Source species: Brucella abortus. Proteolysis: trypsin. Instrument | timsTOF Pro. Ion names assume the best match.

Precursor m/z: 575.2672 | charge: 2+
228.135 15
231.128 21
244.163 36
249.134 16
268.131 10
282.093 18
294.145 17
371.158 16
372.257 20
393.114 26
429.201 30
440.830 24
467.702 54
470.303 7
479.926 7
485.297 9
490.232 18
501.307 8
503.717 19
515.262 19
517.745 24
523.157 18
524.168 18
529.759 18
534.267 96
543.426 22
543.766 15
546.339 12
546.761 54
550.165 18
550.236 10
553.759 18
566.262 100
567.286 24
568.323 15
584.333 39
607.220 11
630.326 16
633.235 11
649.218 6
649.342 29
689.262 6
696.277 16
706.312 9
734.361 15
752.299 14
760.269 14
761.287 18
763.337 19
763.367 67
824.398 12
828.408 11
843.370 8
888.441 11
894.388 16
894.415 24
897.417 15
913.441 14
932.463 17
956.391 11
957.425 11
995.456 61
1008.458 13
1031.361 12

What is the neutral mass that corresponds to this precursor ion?
Mass (neutral) 1148.520 Da, computed as (m/z − 1.00728) × 2.

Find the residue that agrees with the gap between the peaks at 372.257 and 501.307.
That is a gap of 129.050, so it matches glutamate (E) (residue mass 129.043).

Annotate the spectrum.
244.163 y2 +PK, 372.257 y3 +K, 501.307 y4 +E, 763.367 y6 +DM[Oxidation], 894.415 y7 +M, 995.456 y8 +T, 546.761 y9++ +P, 630.326 y5-H2O, 760.269 b7-H2O, 228.135 a3, 566.262 p-H2O++, 523.157 internal MDM[Oxidation]E

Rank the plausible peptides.
GPTMDM[Oxidation]EKPK (confidence 0.99)

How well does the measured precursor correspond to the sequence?
The calculated m/z comes out at 575.2676, for an error of -0.6 ppm.

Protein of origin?
Hypothetical lipoprotein (BruAb1_1361, Q57CE2), residues 51 to 60.